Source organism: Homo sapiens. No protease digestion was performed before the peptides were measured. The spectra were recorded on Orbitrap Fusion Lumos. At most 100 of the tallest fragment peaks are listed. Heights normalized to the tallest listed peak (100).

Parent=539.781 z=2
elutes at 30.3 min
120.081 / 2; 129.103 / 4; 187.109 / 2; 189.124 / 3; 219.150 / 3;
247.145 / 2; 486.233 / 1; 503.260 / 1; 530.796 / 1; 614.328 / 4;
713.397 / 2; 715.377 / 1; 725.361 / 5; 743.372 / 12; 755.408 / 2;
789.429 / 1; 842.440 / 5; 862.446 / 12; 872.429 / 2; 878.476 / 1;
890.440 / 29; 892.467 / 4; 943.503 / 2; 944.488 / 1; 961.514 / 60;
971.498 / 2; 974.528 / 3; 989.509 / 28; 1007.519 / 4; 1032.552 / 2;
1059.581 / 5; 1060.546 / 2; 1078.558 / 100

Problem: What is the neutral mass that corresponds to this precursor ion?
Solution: Mass (neutral) 1077.547 Da, computed as (m/z − 1.00728) × 2.

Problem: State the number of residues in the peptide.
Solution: Number of residues: 9.

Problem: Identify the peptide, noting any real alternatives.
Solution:
* AEREKEFVA	99%

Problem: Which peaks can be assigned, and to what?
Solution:
189.124 y2 +VA
878.476 y7
1007.519 y8 +E
486.233 b4
614.328 b5 +K
743.372 b6 +E
890.440 b7 +F
989.509 b8 +V
725.361 b6-H2O
872.429 b7-H2O
971.498 b8-H2O
715.377 a6
862.446 a7
961.514 a8
1078.558 precursor
120.081 F immonium

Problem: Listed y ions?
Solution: y2, y7 and y8.

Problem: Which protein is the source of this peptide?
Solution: Syntaxin-7 (STX7, O15400), residues 112 to 120.